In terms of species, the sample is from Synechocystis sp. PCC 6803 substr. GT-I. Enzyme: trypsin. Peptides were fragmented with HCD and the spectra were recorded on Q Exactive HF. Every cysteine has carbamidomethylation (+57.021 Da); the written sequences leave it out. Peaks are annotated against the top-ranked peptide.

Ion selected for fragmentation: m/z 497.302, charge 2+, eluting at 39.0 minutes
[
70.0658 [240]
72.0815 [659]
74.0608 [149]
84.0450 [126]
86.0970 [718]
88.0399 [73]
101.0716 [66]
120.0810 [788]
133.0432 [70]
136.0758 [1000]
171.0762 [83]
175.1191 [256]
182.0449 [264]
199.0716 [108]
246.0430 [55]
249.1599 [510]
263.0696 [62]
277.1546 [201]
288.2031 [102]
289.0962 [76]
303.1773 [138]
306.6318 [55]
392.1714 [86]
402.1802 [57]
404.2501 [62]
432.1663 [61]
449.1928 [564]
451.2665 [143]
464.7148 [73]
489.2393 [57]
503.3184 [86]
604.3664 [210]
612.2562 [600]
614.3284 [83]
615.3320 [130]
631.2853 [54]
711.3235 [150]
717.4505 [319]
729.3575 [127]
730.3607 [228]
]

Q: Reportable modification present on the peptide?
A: No, nothing to report.

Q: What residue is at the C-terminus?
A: It is lysine (K).

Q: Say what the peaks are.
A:
404.2501: y4
503.3184: y5
604.3664: y6
717.4505: y7
277.1546: b2
249.1599: a2
72.0815: imm(V)
74.0608: imm(T)
86.0970: imm(L/I)
136.0758: imm(Y)

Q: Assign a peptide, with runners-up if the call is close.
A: LYITVGTVK (confidence 99%)

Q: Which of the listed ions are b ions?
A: b2.

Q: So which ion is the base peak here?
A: Ion: imm(Y). m/z: 136.0758. Corresponds to the immonium ion of tyrosine.

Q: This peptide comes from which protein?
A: NarL subfamily (sll0921, P74298), residues 185 to 193.

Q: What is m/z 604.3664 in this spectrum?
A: m/z 604.3664 is labelled y6, which refers to the last 6 residues (TVGTVK), charge 1+.